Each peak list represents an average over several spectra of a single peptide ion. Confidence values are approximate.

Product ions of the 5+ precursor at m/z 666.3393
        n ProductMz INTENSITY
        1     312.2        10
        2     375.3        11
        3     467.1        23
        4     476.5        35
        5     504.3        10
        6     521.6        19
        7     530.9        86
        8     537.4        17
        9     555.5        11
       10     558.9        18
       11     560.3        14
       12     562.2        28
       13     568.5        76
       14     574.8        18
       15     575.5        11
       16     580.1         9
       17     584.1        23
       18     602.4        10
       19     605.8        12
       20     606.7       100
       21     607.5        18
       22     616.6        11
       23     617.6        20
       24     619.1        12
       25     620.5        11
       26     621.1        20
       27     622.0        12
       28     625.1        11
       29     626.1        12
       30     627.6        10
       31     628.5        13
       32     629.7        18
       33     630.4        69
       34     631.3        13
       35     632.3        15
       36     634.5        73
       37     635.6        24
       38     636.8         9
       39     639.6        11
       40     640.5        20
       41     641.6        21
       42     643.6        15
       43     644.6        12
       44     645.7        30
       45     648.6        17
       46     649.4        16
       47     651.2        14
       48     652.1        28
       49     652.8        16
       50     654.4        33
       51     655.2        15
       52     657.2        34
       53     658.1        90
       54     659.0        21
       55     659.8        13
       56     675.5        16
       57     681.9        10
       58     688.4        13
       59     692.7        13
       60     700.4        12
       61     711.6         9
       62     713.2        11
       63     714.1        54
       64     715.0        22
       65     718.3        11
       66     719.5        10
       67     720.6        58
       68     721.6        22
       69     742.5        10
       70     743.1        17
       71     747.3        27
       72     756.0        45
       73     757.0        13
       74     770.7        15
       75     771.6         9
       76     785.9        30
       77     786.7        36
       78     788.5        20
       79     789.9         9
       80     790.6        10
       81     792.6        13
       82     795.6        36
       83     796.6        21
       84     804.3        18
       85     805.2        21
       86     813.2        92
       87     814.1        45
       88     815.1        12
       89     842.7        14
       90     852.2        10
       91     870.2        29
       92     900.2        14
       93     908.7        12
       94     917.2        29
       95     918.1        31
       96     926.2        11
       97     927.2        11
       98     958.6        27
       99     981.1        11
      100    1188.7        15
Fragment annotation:
  560.3 b4 or y3
  568.5 b13³⁺
  606.7 b14³⁺
  630.4 b15³⁺
  645.7 b10²⁺
  714.1 b11²⁺
  718.3 b6
  720.6 y11²⁺
  756.0 y12²⁺
  795.6 b12²⁺
  813.2 y13²⁺
  852.2 b13²⁺
  870.2 y14²⁺
Proposed sequence: (itraq4)-SQAETGEIK(itraq4)GHYLN(deam)ATAGTC(cam)EEMIK(itraq4)R - probable, 90%
Modified residues: an iTRAQ 4-plex tag on the N-terminus, an iTRAQ 4-plex tag on K9, deamidation on N14, carbamidomethylation on C20 and an iTRAQ 4-plex tag on K25 | Monoisotopic mass: 3326.6600 Da | From protein: Ribulose bisphosphate carboxylase large chain (rbcL, O03042) | Taxon: Arabidopsis thaliana | Order not shown by the fragments: S1-G6, E7-G10, T16-R26

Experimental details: The sample originates from Arabidopsis thaliana. Method used for fragmentation: CID. Fragment tolerance: 0.5 m/z.